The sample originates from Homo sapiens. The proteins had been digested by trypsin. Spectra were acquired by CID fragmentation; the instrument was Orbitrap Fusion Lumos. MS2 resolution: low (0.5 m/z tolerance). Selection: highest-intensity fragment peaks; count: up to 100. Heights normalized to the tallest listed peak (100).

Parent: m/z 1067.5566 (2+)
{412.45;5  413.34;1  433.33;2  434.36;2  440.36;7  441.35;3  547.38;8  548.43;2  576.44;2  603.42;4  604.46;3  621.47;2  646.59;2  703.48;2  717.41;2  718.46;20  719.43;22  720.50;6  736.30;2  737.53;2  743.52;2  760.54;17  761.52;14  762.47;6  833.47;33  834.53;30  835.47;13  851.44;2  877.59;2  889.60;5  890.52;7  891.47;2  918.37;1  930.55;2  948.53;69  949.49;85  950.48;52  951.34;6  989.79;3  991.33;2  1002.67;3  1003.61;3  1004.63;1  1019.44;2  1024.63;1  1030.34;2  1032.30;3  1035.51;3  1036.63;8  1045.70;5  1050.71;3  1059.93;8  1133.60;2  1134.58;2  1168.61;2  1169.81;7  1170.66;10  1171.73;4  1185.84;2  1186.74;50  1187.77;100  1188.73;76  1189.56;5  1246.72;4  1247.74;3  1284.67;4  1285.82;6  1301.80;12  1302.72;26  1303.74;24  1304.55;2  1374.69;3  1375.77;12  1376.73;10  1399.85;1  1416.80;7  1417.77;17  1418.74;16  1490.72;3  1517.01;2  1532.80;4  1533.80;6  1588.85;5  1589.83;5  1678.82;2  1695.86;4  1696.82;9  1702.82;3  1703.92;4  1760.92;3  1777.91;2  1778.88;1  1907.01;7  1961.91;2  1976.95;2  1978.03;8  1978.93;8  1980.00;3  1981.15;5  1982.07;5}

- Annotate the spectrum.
  y2 +GK[TMT6plex] = 433.33, y3 +N = 547.38, y5 +GV = 703.48, y6 +G = 760.54, y7 +E = 889.60, y8 +L = 1002.67, y10 +PS = 1186.74, y11 +D = 1301.80, y12 +D = 1416.80, b2 +[TMT6plex]-PI = 440.36, b3 +Y = 603.42, b4 +D = 718.46, b5 +D = 833.47, b6 +D = 948.53, b7 +P = 1045.70, b10 +SLE = 1374.69, y6-NH3 = 743.52, y11-NH3 = 1284.67, b6-H2O = 930.55, a2 = 412.45, y3 13C = 548.43

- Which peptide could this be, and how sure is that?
  [TMT6plex]-PIYDDDPSLEGGVNGK[TMT6plex]
Reliability: 99%

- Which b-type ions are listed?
  b2, b3, b4, b5, b6, b7 and b10.

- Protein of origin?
  DNA (cytosine-5)-methyltransferase 1 (DNMT1, P26358), residues 441 to 456.